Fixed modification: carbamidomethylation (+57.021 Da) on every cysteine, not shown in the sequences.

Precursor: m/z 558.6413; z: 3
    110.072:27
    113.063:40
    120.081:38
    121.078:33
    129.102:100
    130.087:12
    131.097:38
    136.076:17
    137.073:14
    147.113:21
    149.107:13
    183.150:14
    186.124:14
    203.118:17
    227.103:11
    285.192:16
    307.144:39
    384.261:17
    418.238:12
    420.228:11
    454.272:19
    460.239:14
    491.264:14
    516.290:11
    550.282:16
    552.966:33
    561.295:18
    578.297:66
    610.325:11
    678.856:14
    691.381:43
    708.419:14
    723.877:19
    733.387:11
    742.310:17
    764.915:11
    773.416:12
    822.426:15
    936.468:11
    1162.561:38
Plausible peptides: {"KVGKVPENMLSAICK": 0.99}
Modified residues: only the fixed ones
Elemental formula: C72H128N20O21S2
Calculated monoisotopic mass: 1672.9004 Da
Mass error: +1.0 ppm
Share of listed intensity explained: 57%
Bonds covered: 12 of 14
Protein: Mitogen-activated protein kinase kinase 1 (MKK1, Q94A06)
Species: Arabidopsis thaliana
Neutral mass: 1672.902 Da
Order not fixed by the main ion series: K4-V5, P6-E7
Peak assignments:
    110.072:27 (unassigned)
    113.063:40 (unassigned)
    120.081:38 (unassigned)
    121.078:33 (unassigned)
    129.102:100 (y1-H2O)
    130.087:12 (y1-NH3)
    131.097:38 (unassigned)
    136.076:17 (unassigned)
    137.073:14 (unassigned)
    147.113:21 (y1)
    149.107:13 (unassigned)
    183.150:14 (unassigned)
    186.124:14 (internal GK)
    203.118:17 (unassigned)
    227.103:11 (internal PE)
    285.192:16 (b3)
    307.144:39 (y2)
    384.261:17 (internal VGKV)
    418.238:12 (b8-NH3++)
    420.228:11 (y3)
    454.272:19 (internal KVPE)
    460.239:14 (unassigned)
    491.264:14 (y4)
    516.290:11 (unassigned)
    550.282:16 (unassigned)
    552.966:33 (precursor-NH3+++)
    561.295:18 (unassigned)
    578.297:66 (y5)
    610.325:11 (unassigned)
    678.856:14 (unassigned)
    691.381:43 (y6)
    708.419:14 (unassigned)
    723.877:19 (y13++)
    733.387:11 (unassigned)
    742.310:17 (unassigned)
    764.915:11 (unassigned)
    773.416:12 (y14++)
    822.426:15 (y7)
    936.468:11 (y8)
    1162.561:38 (y10)

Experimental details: Species of origin: Arabidopsis thaliana. Aerial tissue urea extraction, streptavidin enrichment of biotinylproteins, SDS-PAGE in-gel trypsin digestion, streptavidin enrichment of biotinylpeptides, C18 nanoLC, Orbitrap Fusion Lumos, HCD, data-dependent acquisition. Instrument of acquisition: Orbitrap Fusion Lumos.